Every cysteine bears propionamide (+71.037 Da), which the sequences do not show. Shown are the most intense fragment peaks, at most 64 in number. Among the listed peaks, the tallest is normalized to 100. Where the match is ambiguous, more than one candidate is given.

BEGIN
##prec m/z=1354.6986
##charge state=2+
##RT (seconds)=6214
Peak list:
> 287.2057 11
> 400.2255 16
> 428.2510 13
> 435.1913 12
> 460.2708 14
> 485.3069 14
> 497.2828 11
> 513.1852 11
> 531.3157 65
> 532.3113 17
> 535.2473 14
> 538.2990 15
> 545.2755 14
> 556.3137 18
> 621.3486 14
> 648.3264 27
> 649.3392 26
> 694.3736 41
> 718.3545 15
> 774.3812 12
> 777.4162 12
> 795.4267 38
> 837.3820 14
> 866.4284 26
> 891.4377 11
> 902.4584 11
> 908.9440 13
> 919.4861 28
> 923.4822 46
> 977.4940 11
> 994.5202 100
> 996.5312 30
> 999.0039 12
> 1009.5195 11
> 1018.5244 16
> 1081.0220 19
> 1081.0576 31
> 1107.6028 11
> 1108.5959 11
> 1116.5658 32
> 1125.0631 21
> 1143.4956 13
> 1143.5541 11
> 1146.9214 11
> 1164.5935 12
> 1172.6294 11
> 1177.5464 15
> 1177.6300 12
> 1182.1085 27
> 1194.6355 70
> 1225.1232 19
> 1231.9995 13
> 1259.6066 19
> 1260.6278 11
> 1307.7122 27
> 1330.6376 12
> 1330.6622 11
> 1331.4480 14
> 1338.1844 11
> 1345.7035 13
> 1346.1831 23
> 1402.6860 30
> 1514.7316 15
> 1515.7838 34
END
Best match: VVAQGTGSTTDLEAALSIAQTYALSQL [confident, 99%]
Chemical formula: C117H194N30O43 | Error: -3.3 ppm | Matched intensity: 42% | Cleavages seen: 13 of 26 | Protein match: Alanine--tRNA ligase, mitochondrial (AARS2, Q5JTZ9) | Observed mass: 2707.383 Da | Order not fixed by the main ion series: V1-T6, G7-T10, D11-E13, L24-L27
Fragment assignments: 460.2708 [y4]; 531.3157 [y5]; 694.3736 [y6]; 795.4267 [y7]; 923.4822 [y8]; 994.5202 [y9]; 1107.6028 [y10]; 1194.6355 [y11]; 1307.7122 [y12]; 556.3137 [b6]; 902.4584 [b10]; 1259.6066 [b13]; 1330.6376 [b14]; 777.4162 [y7-H2O]; 977.4940 [y9-NH3]; 1177.6300 [y11-NH3]; 538.2990 [b6-H2O]; 1345.7035 [precursor-H2O++]; 1346.1831 [precursor-NH3++]

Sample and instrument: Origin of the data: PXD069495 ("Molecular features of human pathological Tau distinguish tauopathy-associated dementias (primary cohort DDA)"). The sample analysed here came from Homo sapiens. Pathological Tau was isolated from post-mortem brains of people with different tauopathies (Alzheimer disease, familial AD, chronic traumatic encephalopathy, corticobasal degeneration, Pick's disease, progressive supranuclear palsy, dementia with Lewy bodies) and healthy controls to map disease-specific post-translational modifications. This subset holds data-dependent acquisition runs of sarkosyl-insoluble Tau fractions from Alzheimer disease and chronic traumatic encephalopathy cases. Recorded for this sample: material: cerebral cortex; clinical group: chronic traumatic encephalopathy; extract: sarkosyl-insoluble fraction. Protein digestion was performed with trypsin. Spectra from timsTOF Pro.